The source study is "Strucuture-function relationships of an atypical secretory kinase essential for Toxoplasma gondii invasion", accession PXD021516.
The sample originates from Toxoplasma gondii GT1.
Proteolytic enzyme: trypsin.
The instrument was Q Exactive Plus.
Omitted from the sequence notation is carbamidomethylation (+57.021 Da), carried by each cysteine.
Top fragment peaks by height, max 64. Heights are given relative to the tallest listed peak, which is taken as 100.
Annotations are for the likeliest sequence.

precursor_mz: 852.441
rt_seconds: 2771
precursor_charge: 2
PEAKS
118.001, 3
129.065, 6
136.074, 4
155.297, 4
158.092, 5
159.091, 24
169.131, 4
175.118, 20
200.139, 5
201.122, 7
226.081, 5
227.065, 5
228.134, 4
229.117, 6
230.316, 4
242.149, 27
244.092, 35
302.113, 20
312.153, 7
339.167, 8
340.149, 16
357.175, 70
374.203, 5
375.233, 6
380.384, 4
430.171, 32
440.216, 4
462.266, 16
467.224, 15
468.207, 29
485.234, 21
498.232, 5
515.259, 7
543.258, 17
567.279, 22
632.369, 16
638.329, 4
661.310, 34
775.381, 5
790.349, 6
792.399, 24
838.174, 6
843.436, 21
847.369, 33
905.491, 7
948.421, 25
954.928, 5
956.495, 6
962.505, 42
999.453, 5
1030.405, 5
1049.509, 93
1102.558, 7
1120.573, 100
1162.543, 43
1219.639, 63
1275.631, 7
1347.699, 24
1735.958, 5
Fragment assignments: y_1 +R = 175.12; y_3 +SL = 375.23; y_4 +S = 462.27; y_6 +GL = 632.37; y_7 +C = 792.40; y_8 +L = 905.49; y_9 +G = 962.51; y_11 +AS = 1120.57; y_12 +V = 1219.64; y_13 +Q = 1347.70; b_2 +QD = 244.09; b_3 +L = 357.18; b_4 +Q = 485.23; y_1-NH3 = 158.09; y_7-NH3 = 775.38; y_11-H2O = 1102.56; b_2-H2O = 226.08; b_2-NH3 = 227.07; b_3-H2O = 339.17; b_3-NH3 = 340.15; b_4-H2O = 467.22; b_4-NH3 = 468.21; b_5-NH3 = 567.28; parent-H2O^2 = 843.44; QV-CO internal = 200.14; LS internal = 201.12; QV internal = 228.13; DL internal = 229.12; LQ internal = 242.15
Potential peptides: {"QDLQVASGLCGLSSLR": "very strong, 99%"}
Modifications: only the fixed ones | Theoretical neutral mass: 1702.8672 Da | Cleavages seen: 11 of 15 | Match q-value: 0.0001 | Precursor neutral mass: 1702.867 Da
Likely interfering peptide: GAWDIITTGEPNMGSR (2+), giving b_2 = 129.07; b_4 = 430.17; b_5 = 543.26; y_6 = 661.31; y_7 = 790.35; y_8 = 847.37; y_9 = 948.42; y_11 = 1162.54; y_12 = 1275.63